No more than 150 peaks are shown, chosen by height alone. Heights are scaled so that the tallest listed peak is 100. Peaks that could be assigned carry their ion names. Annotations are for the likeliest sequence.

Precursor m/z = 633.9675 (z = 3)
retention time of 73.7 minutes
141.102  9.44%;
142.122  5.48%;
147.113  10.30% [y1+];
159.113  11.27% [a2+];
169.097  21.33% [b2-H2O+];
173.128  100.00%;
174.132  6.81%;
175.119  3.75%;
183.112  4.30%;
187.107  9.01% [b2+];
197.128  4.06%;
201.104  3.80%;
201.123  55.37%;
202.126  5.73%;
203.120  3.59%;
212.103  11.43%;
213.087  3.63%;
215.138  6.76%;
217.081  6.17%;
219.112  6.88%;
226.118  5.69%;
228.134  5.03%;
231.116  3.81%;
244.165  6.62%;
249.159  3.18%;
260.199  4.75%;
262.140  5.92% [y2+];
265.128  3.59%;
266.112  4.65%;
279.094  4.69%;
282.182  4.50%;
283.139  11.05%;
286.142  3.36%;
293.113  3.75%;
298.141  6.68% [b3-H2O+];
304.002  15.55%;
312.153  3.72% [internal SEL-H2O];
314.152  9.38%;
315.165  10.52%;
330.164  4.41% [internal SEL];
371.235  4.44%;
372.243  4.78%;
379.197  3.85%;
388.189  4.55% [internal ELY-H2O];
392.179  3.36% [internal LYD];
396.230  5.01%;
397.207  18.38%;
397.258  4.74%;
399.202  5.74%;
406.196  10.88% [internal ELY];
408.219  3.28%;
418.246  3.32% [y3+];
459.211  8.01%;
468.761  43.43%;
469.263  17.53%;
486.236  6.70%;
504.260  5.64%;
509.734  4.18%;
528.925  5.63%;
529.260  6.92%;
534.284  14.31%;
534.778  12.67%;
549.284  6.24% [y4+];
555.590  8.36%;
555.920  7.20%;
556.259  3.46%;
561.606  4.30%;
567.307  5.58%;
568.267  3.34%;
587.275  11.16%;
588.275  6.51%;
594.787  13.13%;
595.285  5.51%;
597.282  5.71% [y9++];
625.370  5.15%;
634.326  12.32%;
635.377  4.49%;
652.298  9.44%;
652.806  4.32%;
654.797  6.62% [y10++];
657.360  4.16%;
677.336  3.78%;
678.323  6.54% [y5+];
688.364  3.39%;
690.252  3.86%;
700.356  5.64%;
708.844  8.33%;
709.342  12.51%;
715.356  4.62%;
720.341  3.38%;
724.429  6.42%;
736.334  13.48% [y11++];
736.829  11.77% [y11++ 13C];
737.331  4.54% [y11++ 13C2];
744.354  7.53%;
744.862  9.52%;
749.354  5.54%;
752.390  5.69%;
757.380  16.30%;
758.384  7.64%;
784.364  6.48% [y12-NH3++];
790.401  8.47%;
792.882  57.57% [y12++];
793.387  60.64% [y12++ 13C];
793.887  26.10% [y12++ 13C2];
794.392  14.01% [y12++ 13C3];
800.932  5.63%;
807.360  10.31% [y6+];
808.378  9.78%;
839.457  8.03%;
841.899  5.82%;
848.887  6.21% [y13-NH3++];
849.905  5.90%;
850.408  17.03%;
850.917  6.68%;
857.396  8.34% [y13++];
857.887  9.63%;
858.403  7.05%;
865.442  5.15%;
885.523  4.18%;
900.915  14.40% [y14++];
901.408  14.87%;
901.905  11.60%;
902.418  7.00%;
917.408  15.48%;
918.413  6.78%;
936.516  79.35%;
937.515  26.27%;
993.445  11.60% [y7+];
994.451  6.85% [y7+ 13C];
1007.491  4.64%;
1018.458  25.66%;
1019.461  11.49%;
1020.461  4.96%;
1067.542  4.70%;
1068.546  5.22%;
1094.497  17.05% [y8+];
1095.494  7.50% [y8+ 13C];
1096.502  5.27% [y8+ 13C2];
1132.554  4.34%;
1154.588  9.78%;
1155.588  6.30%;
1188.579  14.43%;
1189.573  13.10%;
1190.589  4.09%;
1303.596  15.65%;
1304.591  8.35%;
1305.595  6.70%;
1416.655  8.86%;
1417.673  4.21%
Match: VSELYDVTWEEMRDK (0.99)
Modifications: none | Chemical formula: C83H126N20O29S | Theoretical neutral mass: 1898.8720 Da | Precursor mass error: +4.5 ppm | Bond coverage: 14 of 14 | Protein match: ER membrane protein complex subunit 2 (EMC2, Q5E993) | Taxon: Bos taurus | Precursor neutral mass: 1898.881 Da | Residues whose order the peaks leave open: none
Looks chimeric with: SLNPALDGLTC[+57.0215]GLTSHDK (3+, m/z 633.65): 201.12: b2+, 315.17: b3+, 399.20: y3+, 587.28: y5+, 757.38: y7+, 1018.46: y9+, 1303.60: y12+

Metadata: Species: Bos taurus. Recorded for this sample: material: hypothalamic arcuate nucleus. Digest: trypsin. Mass spectrometer: Q Exactive HF. Fragmentation method: HCD.